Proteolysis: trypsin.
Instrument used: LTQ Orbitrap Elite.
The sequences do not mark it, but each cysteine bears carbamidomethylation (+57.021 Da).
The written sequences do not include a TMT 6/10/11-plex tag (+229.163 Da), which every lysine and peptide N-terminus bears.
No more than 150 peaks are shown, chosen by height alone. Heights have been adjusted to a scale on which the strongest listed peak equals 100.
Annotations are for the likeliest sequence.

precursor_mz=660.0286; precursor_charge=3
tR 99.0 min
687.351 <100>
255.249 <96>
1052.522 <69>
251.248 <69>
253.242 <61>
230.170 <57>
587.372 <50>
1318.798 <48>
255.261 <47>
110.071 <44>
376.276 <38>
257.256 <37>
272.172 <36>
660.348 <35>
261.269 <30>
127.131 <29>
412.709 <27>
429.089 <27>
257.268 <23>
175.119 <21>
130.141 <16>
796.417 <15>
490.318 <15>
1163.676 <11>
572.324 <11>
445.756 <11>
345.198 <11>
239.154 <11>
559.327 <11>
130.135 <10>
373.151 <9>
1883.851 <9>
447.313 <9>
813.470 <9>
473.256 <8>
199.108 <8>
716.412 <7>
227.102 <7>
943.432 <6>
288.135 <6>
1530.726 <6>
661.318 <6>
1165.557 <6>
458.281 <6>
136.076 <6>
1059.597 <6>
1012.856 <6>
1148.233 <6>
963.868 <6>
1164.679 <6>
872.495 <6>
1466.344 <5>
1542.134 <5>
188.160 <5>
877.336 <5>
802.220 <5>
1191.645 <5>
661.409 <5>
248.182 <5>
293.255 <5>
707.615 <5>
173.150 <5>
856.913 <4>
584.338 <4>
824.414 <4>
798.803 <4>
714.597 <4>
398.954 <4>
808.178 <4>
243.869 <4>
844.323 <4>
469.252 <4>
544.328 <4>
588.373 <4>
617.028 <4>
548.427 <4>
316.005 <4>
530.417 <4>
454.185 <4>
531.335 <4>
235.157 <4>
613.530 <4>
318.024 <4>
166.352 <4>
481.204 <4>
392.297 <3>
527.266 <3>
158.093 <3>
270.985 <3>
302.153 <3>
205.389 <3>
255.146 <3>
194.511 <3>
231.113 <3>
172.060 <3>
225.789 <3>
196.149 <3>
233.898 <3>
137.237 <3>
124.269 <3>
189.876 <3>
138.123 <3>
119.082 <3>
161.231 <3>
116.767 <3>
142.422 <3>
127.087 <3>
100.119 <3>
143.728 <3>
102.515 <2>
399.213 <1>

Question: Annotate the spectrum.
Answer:
  110.071 Imm-H
  127.131 reporter
  130.135 reporter
  130.141 reporter
  230.170 intact tag
  376.276 y1
  412.709 b6++
  469.252 b7++
  473.256 b3
  481.204 int DHLD
  490.318 y2
  544.328 a4
  572.324 b4
  587.372 y3
  588.373 y3 M+1
  687.351 b5
  716.412 y4
  796.417 a6
  813.470 y5
  824.414 b6
  1052.522 b8

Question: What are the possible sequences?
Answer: GEGVDHLDLPEPNK
Conf.: firm, 99%

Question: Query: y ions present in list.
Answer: y1, y2, y3, y4 and y5.